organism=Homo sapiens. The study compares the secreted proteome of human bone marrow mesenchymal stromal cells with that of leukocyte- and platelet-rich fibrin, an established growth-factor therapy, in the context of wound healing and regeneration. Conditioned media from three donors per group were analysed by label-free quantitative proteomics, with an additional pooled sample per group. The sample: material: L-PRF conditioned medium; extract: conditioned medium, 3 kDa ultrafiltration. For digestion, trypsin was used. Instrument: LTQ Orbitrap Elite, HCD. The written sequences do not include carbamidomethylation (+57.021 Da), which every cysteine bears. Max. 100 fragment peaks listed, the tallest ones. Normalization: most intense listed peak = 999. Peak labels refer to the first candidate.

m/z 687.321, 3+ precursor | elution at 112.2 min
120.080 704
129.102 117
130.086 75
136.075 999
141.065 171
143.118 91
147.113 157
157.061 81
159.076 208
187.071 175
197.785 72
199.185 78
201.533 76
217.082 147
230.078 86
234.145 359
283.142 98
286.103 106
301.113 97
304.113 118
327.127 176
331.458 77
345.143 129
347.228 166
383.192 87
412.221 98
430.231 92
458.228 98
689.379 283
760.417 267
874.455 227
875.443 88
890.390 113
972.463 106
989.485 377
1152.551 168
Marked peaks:
y1: 147.113
y2: 234.145
y3: 347.228
y6: 689.379
y7: 760.417
y8: 874.455
y9: 989.485
y10: 1152.551
b2: 187.071
b4: 345.143
b5: 458.228
y1-H2O: 129.102
y1-NH3: 130.086
y9-NH3: 972.463
b4-H2O: 327.127
b9-H2O: 890.390
a2: 159.076
a5: 430.231
int(DT): 217.082
int(DN): 230.078
int(SSE-H2O): 286.103
int(DNA): 301.113
int(SSE): 304.113
immonium F: 120.080
immonium Y: 136.075
Match: ADTGISSEFYDNANDLLSK
Certainty: confident, 99%
Runners-up: none in contention
PTMs: none | Theoretical neutral mass: 2058.9382 Da | Intensity explained: 85% | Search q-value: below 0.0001 | Protein match: Complement component C8 alpha chain (C8A, P07357) | Position in protein: 221-239 | Organism: Homo sapiens